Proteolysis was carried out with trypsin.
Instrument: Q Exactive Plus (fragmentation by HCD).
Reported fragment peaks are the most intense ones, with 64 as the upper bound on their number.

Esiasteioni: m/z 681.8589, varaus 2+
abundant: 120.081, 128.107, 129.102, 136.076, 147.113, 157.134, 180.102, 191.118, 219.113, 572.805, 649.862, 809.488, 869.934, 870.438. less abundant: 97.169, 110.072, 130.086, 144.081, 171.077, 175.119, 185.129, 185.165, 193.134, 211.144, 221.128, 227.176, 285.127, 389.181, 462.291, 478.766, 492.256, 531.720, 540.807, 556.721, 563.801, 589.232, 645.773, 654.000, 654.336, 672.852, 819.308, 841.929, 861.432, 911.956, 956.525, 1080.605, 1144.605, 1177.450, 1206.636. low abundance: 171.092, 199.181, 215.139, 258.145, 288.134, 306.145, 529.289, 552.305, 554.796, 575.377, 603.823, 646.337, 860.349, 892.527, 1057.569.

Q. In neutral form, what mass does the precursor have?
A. 1361.703 Da, found by subtracting 1.00728 from the m/z and multiplying the difference by 2.

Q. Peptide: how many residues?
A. It has 12 residues.

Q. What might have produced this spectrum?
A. {"AFSTM[Oxidation]PHLTTLK": "99%"}

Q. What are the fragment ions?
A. 110.072 = imm(H), 120.081 = imm(F), 129.102 = y1-H2O, 130.086 = y1-NH3, 147.113 = y1, 191.118 = a2, 219.113 = b2, 288.134 = b3-H2O, 306.145 = b3, 389.181 = b4-H2O, 462.291 = y4, 478.766 = y8++, 529.289 = y9++, 540.807 = y10-CH4SO++, 563.801 = y10-H2O++, 572.805 = y10++, 575.377 = y5, 646.337 = y11++, 649.862 = prec-CH4SO++, 672.852 = prec-H2O++, 809.488 = y7, 892.527 = y8-CH4SO, 956.525 = y8, 1057.569 = y9, 1080.605 = y10-CH4SO, 1144.605 = y10

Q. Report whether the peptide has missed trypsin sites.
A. None were missed.

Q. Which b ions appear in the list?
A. b2 and b3.

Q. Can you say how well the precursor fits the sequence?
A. We calculate m/z 681.8579, so the error is +1.4 ppm.

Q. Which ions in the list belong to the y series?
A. y1, y4, y5, y7, y8, y9, y10 and y11.